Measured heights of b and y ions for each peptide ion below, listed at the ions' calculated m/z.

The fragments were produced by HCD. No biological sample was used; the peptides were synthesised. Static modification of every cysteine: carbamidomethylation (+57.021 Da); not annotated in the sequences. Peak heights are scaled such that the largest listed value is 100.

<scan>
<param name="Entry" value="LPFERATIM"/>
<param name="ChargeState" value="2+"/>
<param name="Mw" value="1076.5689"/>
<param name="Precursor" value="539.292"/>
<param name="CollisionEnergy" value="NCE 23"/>
<mz>150.058 211.144 263.142 358.213 408.224 434.223 464.766 482.750 591.328 643.356 714.393 720.371 815.441 867.439 928.525 964.492</mz>
<rel>11 10 7 2 8 6 18 100 3 1 1 4 14 28 13 15</rel>
<label>"y1" "b2" "y2" "b3" "b7²⁺" "y7²⁺" "b8²⁺" "y8²⁺" "y5" "b5" "b6" "y6" "b7" "y7" "b8" "y8"</label>
</scan>

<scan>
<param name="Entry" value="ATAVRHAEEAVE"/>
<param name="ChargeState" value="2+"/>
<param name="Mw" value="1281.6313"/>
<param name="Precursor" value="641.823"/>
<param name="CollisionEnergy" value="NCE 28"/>
<mz>148.060 247.129 418.722 483.244 499.299 518.762 568.296 636.358 707.395 836.437 965.480 1036.517 1135.585</mz>
<rel>4 7 5 28 2 100 25 2 3 3 3 8 1</rel>
<label>"y1" "y2" "b8²⁺" "b9²⁺" "b5" "b10²⁺" "b11²⁺" "b6" "b7" "b8" "b9" "b10" "b11"</label>
</scan>

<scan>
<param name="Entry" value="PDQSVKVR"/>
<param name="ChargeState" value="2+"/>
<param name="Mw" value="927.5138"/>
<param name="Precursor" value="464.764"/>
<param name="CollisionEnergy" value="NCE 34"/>
<mz>175.119 213.087 274.187 294.695 341.146 358.724 377.708 402.282 416.238 428.178 501.351 527.246 588.383 716.441 754.409 831.468</mz>
<rel>53 53 17 2 29 25 2 29 39 8 25 3 71 83 4 100</rel>
<label>"y1" "b2" "y2" "y5²⁺" "b3" "y6²⁺" "b7²⁺" "y3" "y7²⁺" "b4" "y4" "b5" "y5" "y6" "b7" "y7"</label>
</scan>

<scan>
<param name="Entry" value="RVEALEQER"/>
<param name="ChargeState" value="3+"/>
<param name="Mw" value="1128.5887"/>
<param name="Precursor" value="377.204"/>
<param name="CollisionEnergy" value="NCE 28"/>
<mz>175.119 256.177 304.162 385.219 432.220 456.257 561.263 569.341 674.347 698.383</mz>
<rel>15 4 11 31 43 100 53 35 4 4</rel>
<label>"y1" "b2" "y2" "b3" "y3" "b4" "y4" "b5" "y5" "b6"</label>
</scan>

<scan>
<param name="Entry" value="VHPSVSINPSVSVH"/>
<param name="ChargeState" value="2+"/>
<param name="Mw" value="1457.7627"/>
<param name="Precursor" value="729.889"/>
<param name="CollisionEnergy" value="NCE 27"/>
<mz>156.077 237.135 255.145 334.187 342.177 421.219 520.288 602.820 607.320 611.825 625.330 680.354 720.404 739.373 834.447 852.457 939.489 1038.558 1117.600 1125.590 1204.632 1222.643 1303.700</mz>
<rel>13 100 2 1 5 1 2 2 1 32 11 10 2 7 4 3 8 3 2 4 5 94 3</rel>
<label>"y1" "b2" "y2" "b3" "y3" "b4" "b5" "b12²⁺" "b6" "y12²⁺" "y6" "y13²⁺" "b7" "y7" "b8" "y8" "y9" "y10" "b11" "y11" "b12" "y12" "b13"</label>
</scan>

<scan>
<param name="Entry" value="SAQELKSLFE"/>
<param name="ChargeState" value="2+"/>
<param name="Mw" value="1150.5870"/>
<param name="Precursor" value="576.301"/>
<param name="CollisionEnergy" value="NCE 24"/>
<mz>148.060 159.076 287.135 295.129 408.213 416.178 429.240 495.245 497.266 502.774 529.262 532.785 623.340 657.357 736.424 744.389 857.473 865.467 993.525 1004.541</mz>
<rel>89 33 25 98 6 30 6 18 100 7 33 11 50 4 60 14 83 100 34 59</rel>
<label>"y1" "b2" "b3" "y2" "y3" "b4" "b8²⁺" "y4" "y8²⁺" "b9²⁺" "b5" "y9²⁺" "y5" "b6" "y6" "b7" "b8" "y7" "y8" "b9"</label>
</scan>

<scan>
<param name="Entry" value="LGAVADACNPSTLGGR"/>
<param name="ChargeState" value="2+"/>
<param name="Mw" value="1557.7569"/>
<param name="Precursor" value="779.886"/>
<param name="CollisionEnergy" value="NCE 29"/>
<mz>171.113 175.119 242.150 289.162 341.218 402.246 412.255 527.282 598.320 687.378 801.421 961.452 1032.489 1147.516 1218.553</mz>
<rel>22 4 59 21 25 6 6 8 4 72 35 54 41 91 100</rel>
<label>"b2" "y1" "b3" "y3" "b4" "y4" "b5" "b6" "b7" "y7" "y8" "y9" "y10" "y11" "y12"</label>
</scan>

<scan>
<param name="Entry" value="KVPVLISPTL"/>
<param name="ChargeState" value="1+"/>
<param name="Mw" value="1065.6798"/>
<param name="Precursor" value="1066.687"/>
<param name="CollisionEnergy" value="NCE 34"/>
<mz>228.171 233.150 325.223 330.202 417.234 424.292 530.318 537.376 643.403 650.460 737.492 834.545 839.524</mz>
<rel>13 15 6 100 75 24 7 55 8 82 90 7 62</rel>
<label>"b2" "y2" "b3" "y3" "y4" "b4" "y5" "b5" "y6" "b6" "b7" "b8" "y8"</label>
</scan>

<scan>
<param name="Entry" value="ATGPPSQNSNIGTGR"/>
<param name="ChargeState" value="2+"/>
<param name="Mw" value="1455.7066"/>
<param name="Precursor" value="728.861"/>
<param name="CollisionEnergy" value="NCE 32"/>
<mz>173.092 175.119 232.140 327.166 333.188 390.210 503.294 565.781 614.307 617.337 639.310 642.818 693.342 704.369 818.411 946.470 1033.502 1130.555 1227.608 1284.629</mz>
<rel>2 2 5 3 3 19 5 10 100 4 1 24 2 9 15 7 10 36 2 3</rel>
<label>"b2" "y1" "y2" "b4" "y3" "y4" "y5" "y11²⁺" "y12²⁺" "y6" "b7" "y13²⁺" "y14²⁺" "y7" "y8" "y9" "y10" "y11" "y12" "y13"</label>
</scan>

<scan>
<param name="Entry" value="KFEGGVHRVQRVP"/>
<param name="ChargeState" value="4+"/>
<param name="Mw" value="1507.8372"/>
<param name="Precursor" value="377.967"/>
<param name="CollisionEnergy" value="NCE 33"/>
<mz>116.071 215.139 276.171 297.847 330.870 349.877 368.884 371.240 377.738 405.213 411.899 446.267 462.235 495.801 499.299 519.256 524.312 552.823 598.367 617.344</mz>
<rel>15 2 1 14 1 1 5 3 15 2 1 69 3 8 4 5 12 100 9 49</rel>
<label>"y1" "y2" "b2" "y7³⁺" "y8³⁺" "y9³⁺" "y10³⁺" "y3" "y6²⁺" "b3" "y11³⁺" "y7²⁺" "b4" "y8²⁺" "y4" "b5" "y9²⁺" "y10²⁺" "y5" "y11²⁺"</label>
</scan>

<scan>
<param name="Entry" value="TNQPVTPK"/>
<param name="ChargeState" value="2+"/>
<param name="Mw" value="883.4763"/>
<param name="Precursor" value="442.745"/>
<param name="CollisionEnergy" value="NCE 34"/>
<mz>147.113 216.098 244.166 271.171 344.156 345.213 444.282 541.334 669.393 783.436</mz>
<rel>24 50 64 3 45 35 7 100 19 7</rel>
<label>"y1" "b2" "y2" "y5²⁺" "b3" "y3" "y4" "y5" "y6" "y7"</label>
</scan>

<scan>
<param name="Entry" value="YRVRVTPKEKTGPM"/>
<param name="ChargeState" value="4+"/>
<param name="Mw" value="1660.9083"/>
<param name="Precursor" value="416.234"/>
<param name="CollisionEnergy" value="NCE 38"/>
<mz>150.058 247.111 259.157 288.174 304.133 320.172 334.207 337.708 377.221 388.232 405.180 419.240 419.919 436.759 448.255 453.602 472.609 500.806 504.960 533.275 565.327 629.375 662.318 679.899 708.410 790.413 872.510</mz>
<rel>16 52 2 49 10 11 5 12 15 100 7 4 21 5 4 4 63 58 5 10 27 27 11 2 3 1 10</rel>
<label>"y1" "y2" "b6³⁺" "b4²⁺" "y3" "b2" "b8³⁺" "b5²⁺" "b9³⁺" "b6²⁺" "y4" "b3" "b10³⁺" "b7²⁺" "y12³⁺" "b11³⁺" "b12³⁺" "b8²⁺" "b13³⁺" "y5" "b9²⁺" "b10²⁺" "y6" "b11²⁺" "b12²⁺" "y7" "b7"</label>
</scan>

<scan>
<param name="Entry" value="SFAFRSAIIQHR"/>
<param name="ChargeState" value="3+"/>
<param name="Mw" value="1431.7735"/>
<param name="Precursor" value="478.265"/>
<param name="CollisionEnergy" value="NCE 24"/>
<mz>175.119 235.108 277.164 306.145 312.178 333.706 384.195 440.236 440.737 490.791 553.320 564.325 599.844 666.405 673.378 767.383 880.468 993.552</mz>
<rel>2 12 3 2 4 1 2 11 1 2 10 15 100 2 5 7 8 1</rel>
<label>"y1" "b2" "y4²⁺" "b3" "y2" "y5²⁺" "b7²⁺" "y3" "b8²⁺" "y8²⁺" "y4" "y9²⁺" "y10²⁺" "y5" "y11²⁺" "b7" "b8" "b9"</label>
</scan>